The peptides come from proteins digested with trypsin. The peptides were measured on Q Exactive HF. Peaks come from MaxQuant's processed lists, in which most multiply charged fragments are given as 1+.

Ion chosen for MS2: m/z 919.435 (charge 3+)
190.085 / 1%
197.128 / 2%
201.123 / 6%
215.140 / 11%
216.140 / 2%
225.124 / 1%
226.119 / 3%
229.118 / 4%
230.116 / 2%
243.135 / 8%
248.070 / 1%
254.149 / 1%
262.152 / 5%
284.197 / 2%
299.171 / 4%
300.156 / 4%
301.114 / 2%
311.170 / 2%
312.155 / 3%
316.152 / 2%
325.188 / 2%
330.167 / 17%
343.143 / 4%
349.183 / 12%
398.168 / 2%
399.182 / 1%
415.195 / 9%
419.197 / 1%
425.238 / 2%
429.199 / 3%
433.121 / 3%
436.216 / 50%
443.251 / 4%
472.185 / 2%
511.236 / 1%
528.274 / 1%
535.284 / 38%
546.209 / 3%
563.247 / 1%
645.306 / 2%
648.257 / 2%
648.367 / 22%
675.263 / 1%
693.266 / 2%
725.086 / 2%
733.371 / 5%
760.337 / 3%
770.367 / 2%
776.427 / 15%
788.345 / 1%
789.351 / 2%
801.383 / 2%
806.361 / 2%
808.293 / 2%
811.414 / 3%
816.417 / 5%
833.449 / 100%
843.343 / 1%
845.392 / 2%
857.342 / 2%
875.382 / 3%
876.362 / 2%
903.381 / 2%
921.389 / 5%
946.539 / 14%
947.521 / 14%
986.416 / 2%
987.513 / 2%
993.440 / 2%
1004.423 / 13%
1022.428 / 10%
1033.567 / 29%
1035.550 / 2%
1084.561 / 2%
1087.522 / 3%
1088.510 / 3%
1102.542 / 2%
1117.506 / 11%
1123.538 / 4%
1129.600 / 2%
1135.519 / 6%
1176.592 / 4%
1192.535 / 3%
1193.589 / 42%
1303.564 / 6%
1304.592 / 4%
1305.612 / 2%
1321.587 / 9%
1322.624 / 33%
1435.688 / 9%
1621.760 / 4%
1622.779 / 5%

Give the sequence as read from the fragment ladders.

The uncharged mass of the precursor at m/z 919.435 (3+) is 2755.283 Da.

y series from the C-terminal end, starting value H2O + H+ (19.018):
y2 262.152: +243.134 = a gap that fits D + K, or R + S (order open)
y3 349.183: +87.031 = S
y4 436.216: +87.033 = S
y5 535.284: +99.068 = V
y6 648.367: +113.083 = L/I
y7 776.427: +128.060 = Q
y8 833.449: +57.022 = G
y9 946.539: +113.090 = L/I
y10 1033.567: +87.028 = S
y11 1193.589: +160.022 = C(+57.02)
y12 1322.624: +129.035 = E
Whole peptide (MH+) minus the last y ion: 1433.67 = a gap that this step does not resolve

Beginning at a proton (1.007), read the b ions from the N-terminus:
b2 215.140: +214.133 = a gap that fits L/I + T (order open)
b3 330.167: +115.027 = D
b4 443.251: +113.084 = L/I
b6 645.306: +202.055 = a gap that fits D + S (order open)
b7 760.337: +115.031 = D
b9 1022.428: +262.091 = a gap that fits D + F, or M + M (order open)
b10 1135.519: +113.091 = L/I
b11 1192.535: +57.016 = G
b12 1321.587: +129.052 = E

b 1321.587 plus y 1322.624 differs from the neutral mass plus two protons by 113.09 = L/I

So far the sequence reads [214.133]DL[202.055]D[262.091]LGELEC[Carbamidomethyl]SLGQLVSS[243.134], with masses in place of the unread parts. Leu and Ile weigh the same, so both are written L.

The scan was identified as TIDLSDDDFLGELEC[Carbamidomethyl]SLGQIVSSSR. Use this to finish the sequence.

TI weighs 214.132, for the gap of 214.133.
SD weighs 202.059, for the gap of 202.055.
DF weighs 262.095, for the gap of 262.091.
SR weighs 243.133, for the gap of 243.134.
Calculated mass 2755.286 Da; observed 2755.283 Da.

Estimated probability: 0.99
Assignments:
197.128 b2-H2O
201.123 int(LS)
215.140 b2
225.124 int(EL-H2O)
229.118 int(ID)
243.135 int(EL)
248.070 int(C[Carbamidomethyl]S)
262.152 y2
299.171 int(LGQ)
300.156 int(LGE)
312.155 b3-H2O
316.152 int(DLS)
330.167 b3
349.183 y3
425.238 b4-H2O
429.199 int(GELE)
433.121 int(SDDD)
436.216 y4
443.251 b4
535.284 y5
645.306 b6
648.367 y6
760.337 b7
776.427 y7
816.417 y8-NH3
833.449 y8
857.342 b8-H2O
946.539 y9
1004.423 b9-H2O
1022.428 b9
1033.567 y10
1117.506 b10-H2O
1135.519 b10
1192.535 b11
1193.589 y11
1303.564 b12-H2O
1305.612 y12-NH3
1321.587 b12
1322.624 y12